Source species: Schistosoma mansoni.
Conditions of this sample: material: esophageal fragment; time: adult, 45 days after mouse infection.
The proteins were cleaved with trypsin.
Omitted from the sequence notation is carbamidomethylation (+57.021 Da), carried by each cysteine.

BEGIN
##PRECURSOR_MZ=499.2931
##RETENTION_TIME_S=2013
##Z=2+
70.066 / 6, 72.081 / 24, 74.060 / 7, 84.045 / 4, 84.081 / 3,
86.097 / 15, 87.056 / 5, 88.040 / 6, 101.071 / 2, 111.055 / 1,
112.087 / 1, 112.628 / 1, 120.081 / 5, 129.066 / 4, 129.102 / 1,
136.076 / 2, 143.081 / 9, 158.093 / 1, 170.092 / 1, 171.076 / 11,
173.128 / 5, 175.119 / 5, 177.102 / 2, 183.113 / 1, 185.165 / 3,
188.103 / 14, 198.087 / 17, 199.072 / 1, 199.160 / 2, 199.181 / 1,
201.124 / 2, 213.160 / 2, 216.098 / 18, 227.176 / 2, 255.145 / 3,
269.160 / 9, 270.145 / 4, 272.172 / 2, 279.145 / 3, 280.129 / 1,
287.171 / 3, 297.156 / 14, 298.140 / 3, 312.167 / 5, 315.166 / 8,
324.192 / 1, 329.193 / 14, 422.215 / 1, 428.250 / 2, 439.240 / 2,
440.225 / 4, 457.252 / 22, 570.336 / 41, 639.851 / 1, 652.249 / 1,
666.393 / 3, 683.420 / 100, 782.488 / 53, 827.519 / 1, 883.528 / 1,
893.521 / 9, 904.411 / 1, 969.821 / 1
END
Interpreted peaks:
| m/z | ion |
|---|---|
| 175.119 | y1 |
| 272.172 | y2 |
| 329.193 | y3 |
| 457.252 | y4 |
| 570.336 | y5 |
| 683.420 | y6 |
| 782.488 | y7 |
| 883.528 | y8 |
| 216.098 | b2 |
| 315.166 | b3 |
| 428.250 | b4 |
| 158.093 | y1-NH3 |
| 255.145 | y2-NH3 |
| 312.167 | y3-NH3 |
| 439.240 | y4-H2O |
| 440.225 | y4-NH3 |
| 666.393 | y6-NH3 |
| 198.087 | b2-H2O |
| 199.072 | b2-NH3 |
| 297.156 | b3-H2O |
| 298.140 | b3-NH3 |
| 87.056 | a1 |
| 188.103 | a2 |
| 287.171 | a3 |
| 173.128 | TV-CO internal |
| 183.113 | TV-H2O internal |
| 185.165 | VL-CO internal |
| 199.181 | LI-CO internal |
| 201.124 | TV internal |
| 213.160 | VL internal |
| 227.176 | LI internal |
| 70.066 | immonium P |
| 72.081 | immonium V |
| 74.060 | immonium T |
| 84.045 | immonium Q-NH3 |
| 86.097 | immonium L/I |
| 101.071 | immonium Q |
| 112.087 | immonium R-NH3 |
Top candidate: NTVLIQGPR, high
Mods: none; Theoretical neutral mass: 996.5716 Da; Mass error: +0.0 ppm; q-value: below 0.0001; Neutral mass: 996.572 Da; Order taken from the database: none